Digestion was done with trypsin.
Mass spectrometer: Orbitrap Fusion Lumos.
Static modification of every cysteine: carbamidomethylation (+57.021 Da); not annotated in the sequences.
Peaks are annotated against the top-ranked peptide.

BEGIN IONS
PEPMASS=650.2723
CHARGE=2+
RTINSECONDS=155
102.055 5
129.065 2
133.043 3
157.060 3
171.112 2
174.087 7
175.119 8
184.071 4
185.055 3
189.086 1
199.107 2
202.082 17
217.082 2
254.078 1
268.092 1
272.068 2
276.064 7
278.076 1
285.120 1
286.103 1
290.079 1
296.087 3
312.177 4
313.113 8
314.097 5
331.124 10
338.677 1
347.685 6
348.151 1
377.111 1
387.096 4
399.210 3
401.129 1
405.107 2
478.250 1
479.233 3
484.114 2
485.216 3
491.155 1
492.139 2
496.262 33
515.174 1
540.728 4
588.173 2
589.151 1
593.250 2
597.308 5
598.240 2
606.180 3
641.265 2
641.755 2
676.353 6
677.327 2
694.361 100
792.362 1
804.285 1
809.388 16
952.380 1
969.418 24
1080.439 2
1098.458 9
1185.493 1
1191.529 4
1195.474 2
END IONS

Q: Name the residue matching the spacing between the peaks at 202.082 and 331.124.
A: The peaks are 129.042 apart, matching glutamate (E) with residue mass 129.043.

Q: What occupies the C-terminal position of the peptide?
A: Residue: arginine (R).

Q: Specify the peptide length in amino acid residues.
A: Its length is 11 residues.

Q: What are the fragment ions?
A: 175.119: y1; 312.177: y2; 399.210: y3; 496.262: y4; 597.308: y5; 694.361: y6; 347.685: y6++; 809.388: y7; 969.418: y8; 485.216: y8++; 1098.458: y9; 1185.493: y10; 593.250: y10++; 202.082: b2; 331.124: b3; 491.155: b4; 606.180: b5; 804.285: b7; 478.250: y4-H2O; 479.233: y4-NH3; 676.353: y6-H2O; 338.677: y6-H2O++; 792.362: y7-NH3; 540.728: y9-H2O++; 184.071: b2-H2O; 185.055: b2-NH3; 313.113: b3-H2O; 314.097: b3-NH3; 588.173: b5-H2O; 589.151: b5-NH3; 174.087: a2; 641.265: prec-H2O++; 641.755: prec-NH3++; 171.112: int(PT-CO); 189.086: int(SE-CO); 199.107: int(PT); 217.082: int(SE); 272.068: int(EC-H2O); 276.064: int(CD); 290.079: int(EC); 377.111: int(SEC); 387.096: int(ECD-H2O); 405.107: int(ECD); 492.139: int(SECD); 102.055: imm E; 133.043: imm C(cam)

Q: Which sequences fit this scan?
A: NSECDPTPSHR (99%)

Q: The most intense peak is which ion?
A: The peak at m/z 694.361 comes from y6, that is, the last 6 residues (PTPSHR), charge 1+.

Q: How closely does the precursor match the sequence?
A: Theory gives m/z 650.2728; the error is then -0.7 ppm.